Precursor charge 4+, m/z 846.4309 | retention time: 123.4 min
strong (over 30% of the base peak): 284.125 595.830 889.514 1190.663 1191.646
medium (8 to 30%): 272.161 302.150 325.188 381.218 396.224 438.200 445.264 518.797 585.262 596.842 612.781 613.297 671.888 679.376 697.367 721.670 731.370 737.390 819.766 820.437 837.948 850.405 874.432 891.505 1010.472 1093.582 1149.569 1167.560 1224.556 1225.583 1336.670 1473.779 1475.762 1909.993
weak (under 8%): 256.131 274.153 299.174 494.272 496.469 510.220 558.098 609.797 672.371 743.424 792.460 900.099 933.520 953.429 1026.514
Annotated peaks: y_3 at 381.218, y_6 at 679.376, y_7 at 792.460, y_8 at 889.514, y_8^2 at 445.264, y_9^2 at 518.797, y_11 at 1190.663, y_11^2 at 595.830, y_14 at 1473.779, y_14^2 at 737.390, b_11 at 1224.556, b_11^2 at 612.781, b_15^2 at 850.405, int. TLG at 272.161, int. PGE at 284.125, int. LNA at 299.174, int. PGF at 302.150, int. PLN at 325.188, int. PLNA at 396.224, int. PGEPG at 438.200, int. PGEPGF at 585.262, int. PLNAIY at 672.371
Match: SQGEKEMYTLGITNFPIPGEPGFPLNAIYAK
Match confidence: very likely, 90%
Modifications: none; Chemical formula: C156H236N36O46S; Precursor mass error: -0.3 ppm; Taxon: Mus musculus; Observed mass: 3381.694 Da; Order not fixed by the main ion series: S1-G11, I12-F15, P16-I17, P18-E20, P21-G22, N26-I28, Y29-K31

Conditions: The biological source of the sample is Mus musculus. Peptides were produced with trypsin as the protease. Instrument: Orbitrap Exploris 480 (fragmentation by HCD).